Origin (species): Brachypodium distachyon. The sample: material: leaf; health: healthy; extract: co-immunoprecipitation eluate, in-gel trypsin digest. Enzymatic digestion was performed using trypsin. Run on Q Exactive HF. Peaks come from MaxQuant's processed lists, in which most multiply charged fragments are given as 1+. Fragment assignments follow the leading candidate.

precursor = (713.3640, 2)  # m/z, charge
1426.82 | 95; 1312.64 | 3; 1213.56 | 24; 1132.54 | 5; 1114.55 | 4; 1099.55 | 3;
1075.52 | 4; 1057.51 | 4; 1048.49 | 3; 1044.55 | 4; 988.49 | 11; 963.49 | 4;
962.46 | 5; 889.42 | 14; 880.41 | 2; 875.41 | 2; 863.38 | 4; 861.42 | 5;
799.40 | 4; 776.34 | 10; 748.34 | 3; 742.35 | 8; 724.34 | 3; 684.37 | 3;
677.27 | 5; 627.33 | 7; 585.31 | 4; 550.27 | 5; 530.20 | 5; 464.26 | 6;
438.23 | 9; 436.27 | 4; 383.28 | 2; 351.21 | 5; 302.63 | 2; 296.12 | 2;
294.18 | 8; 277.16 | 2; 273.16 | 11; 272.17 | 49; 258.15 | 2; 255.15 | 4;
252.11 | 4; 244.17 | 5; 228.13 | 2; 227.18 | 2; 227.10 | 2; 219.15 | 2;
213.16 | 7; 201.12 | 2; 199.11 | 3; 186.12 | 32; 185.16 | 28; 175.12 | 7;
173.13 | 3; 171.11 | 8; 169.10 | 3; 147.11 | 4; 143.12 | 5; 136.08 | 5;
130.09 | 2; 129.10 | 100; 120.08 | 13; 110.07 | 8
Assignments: 294.18 -> y2; 351.21 -> y3; 438.23 -> y4; 684.37 -> y6; 799.40 -> y7; 962.46 -> y8; 550.27 -> y9^2+; 1213.56 -> y11; 1312.64 -> y12; 213.16 -> b2; 464.26 -> b5; 627.33 -> b6; 742.35 -> b7; 889.42 -> b8; 988.49 -> b9; 1075.52 -> b10; 1132.54 -> b11; 277.16 -> y2-NH3; 724.34 -> b7-H2O; 1057.51 -> b10-H2O; 1114.55 -> b11-H2O; 185.16 -> a2; 436.27 -> a5; 861.42 -> a8; 252.11 -> internal-GGH; 255.15 -> internal-SGK-H2O; 273.16 -> internal-SGK; 110.07 -> immonium H; 120.08 -> immonium F; 136.08 -> immonium Y
ID: LVGGHYDFVSGKF [0.99]
Formula: C68H96N16O18; Error: +3.2 ppm; Matched intensity: 37%; Bonds covered: 10 of 12; Source protein: Carbonic anhydrase (LOC100834303, A0A0Q3GCH7); Location: 259-271; Protein's organism: Brachypodium distachyon; Cleavage: one end was not made by the enzyme; Stretches of unproven order: K12-F13